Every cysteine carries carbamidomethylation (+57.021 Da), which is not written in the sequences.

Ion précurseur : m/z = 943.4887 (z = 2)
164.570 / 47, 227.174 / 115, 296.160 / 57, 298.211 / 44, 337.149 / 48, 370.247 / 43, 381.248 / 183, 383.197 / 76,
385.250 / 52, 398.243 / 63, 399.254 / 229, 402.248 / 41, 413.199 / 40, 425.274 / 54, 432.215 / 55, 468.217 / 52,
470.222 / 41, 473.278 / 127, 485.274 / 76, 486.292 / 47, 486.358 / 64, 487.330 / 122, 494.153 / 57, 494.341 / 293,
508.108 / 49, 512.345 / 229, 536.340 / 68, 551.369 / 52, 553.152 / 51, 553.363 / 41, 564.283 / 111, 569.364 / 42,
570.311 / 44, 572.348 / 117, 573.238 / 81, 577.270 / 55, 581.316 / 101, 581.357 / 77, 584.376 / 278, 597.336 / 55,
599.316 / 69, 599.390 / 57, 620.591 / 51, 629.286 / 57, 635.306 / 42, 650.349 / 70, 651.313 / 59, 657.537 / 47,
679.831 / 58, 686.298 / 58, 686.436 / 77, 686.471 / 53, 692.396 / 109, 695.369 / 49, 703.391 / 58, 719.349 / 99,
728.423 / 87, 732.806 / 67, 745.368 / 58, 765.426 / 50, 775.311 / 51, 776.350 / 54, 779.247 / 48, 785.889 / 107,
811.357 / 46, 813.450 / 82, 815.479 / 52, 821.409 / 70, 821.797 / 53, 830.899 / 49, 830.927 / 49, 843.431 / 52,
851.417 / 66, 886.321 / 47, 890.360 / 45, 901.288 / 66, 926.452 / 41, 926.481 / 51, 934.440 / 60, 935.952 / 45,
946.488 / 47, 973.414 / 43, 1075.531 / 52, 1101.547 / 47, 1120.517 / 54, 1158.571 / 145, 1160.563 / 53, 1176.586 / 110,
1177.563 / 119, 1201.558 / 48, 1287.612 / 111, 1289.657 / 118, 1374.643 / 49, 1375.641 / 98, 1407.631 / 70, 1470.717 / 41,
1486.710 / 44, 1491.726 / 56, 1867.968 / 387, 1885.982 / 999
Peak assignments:
| m/z | ion |
|---|---|
| 227.17 | b2 |
| 298.21 | b3 |
| 381.25 | b4-H2O |
| 399.25 | b4 |
| 487.33 | y4 |
| 494.34 | b5-H2O |
| 512.35 | b5 |
| 581.36 | b6-H2O |
| 584.38 | y5 |
| 635.31 | y12-H2O++ |
| 728.42 | b7 |
| 785.89 | y15-H2O++ |
| 821.41 | y16-H2O++ |
| 1101.55 | y10 |
| 1158.57 | y11 |
| 1201.56 | b12 |
| 1287.61 | y12 |
| 1374.64 | y13 |
| 1470.72 | y14-NH3 |
| 1885.98 | precursor |
ID: LIATLSEGGDDETPLQVK (0.50); or LLATLSEGGDDETPLQVK (0.50)
Measured neutral mass: 1884.963 Da

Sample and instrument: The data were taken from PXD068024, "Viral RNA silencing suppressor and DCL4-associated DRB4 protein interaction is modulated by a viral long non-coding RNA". Sample source (organism): Nicotiana benthamiana. Recorded for this sample: material: leaf; treatment: TurboID-EYFP-p14 (bait); extract: streptavidin enrichment of biotinylated proteins; dose: 200 µM biotin; time: 40 h post-infiltration plus 6 h biotin; method: timsTOF Pro 2, DDA. Digestion of the proteins employed trypsin.